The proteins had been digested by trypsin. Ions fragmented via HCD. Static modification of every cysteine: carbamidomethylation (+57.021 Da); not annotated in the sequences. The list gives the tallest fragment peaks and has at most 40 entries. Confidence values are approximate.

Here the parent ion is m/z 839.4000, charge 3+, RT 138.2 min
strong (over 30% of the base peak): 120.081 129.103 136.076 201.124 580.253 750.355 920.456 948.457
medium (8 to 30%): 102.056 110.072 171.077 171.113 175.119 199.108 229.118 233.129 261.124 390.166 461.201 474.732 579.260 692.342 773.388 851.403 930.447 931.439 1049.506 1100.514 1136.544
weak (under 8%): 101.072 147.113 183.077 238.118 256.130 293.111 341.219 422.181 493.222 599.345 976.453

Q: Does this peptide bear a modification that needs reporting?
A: Yes. To be listed: carbamylation on the N-terminus.

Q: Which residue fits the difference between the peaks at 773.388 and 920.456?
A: The interval measures 147.068 and matches phenylalanine (F), residue mass 147.068.

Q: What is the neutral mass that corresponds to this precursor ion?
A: Computed: 2515.178 Da. Method: (m/z − 1.00728) × 3.

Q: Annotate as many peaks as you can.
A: 175.119 -> y1 +R; 422.181 -> y3 +SC; 493.222 -> y4 +A; 580.253 -> y5 +S; 750.355 -> y7 +GI; 851.403 -> y8 +T; 948.457 -> y9 +P; 474.732 -> y9 2+; 1049.506 -> y10 +T; 1136.544 -> y11 +S; 773.388 -> b6; 920.456 -> b7 +F; 930.447 -> y9-H2O; 931.439 -> y9-NH3; 171.113 -> internal-GI; 199.108 -> internal-TP; 201.124 -> internal-IS; 233.129 -> internal-PY-CO; 238.118 -> internal-PTG-H2O; 256.130 -> internal-PTG; 261.124 -> internal-PY; 293.111 -> internal-YE; 390.166 -> internal-PYE; 461.201 -> internal-PYEA; 102.056 -> Imm-E; 120.081 -> Imm-F; 136.076 -> Imm-Y

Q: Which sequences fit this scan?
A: [Carbamyl]-DILKEMFPYEASTPTGISASCR
Match probability: 0.98

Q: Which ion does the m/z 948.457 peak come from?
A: m/z 948.457 is y9: the last 9 residues (PTGISASCR), charge 1+.

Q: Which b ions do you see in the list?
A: b6 and b7.